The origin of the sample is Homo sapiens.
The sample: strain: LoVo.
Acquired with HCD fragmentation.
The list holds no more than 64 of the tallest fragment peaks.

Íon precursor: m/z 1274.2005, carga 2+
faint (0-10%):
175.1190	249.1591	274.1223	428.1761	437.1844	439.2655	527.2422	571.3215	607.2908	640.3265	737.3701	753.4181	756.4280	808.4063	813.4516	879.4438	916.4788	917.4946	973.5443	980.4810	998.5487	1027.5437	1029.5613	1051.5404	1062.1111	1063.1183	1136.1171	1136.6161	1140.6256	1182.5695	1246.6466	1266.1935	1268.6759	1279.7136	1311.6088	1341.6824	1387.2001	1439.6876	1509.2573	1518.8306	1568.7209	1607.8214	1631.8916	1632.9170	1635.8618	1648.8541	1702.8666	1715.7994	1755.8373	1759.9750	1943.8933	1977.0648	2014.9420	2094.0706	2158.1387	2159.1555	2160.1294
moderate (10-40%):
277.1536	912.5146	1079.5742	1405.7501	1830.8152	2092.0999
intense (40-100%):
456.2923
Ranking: {"YLLPDTNVLLHQIDVLEDPAIR": 0.99}
PTMs: none
Error: +4.7 ppm
Intensity explained: 62%
Bonds covered: 14 of 21
Protein's organism: Homo sapiens
Neutral mass: 2546.386 Da
Annotation:
y1	175.1190
a2	249.1591
b2	277.1536
internal-PDTN	428.1761
y4-NH3	439.2655
y4	456.2923
internal-PDTNV	527.2422
y5	571.3215
internal-PDTNVL	640.3265
y7	813.4516
y8	912.5146
b8	916.4788
y17^2+	973.5443
y9	1027.5437
b9	1029.5613
y19^2+	1079.5742
y20^2+	1136.1171
y10	1140.6256
y11	1268.6759
b11	1279.7136
y12	1405.7501
y13	1518.8306
y14	1631.8916
b14	1635.8618
b17	1977.0648
b18	2092.0999
y19	2158.1387
y19 M+1	2159.1555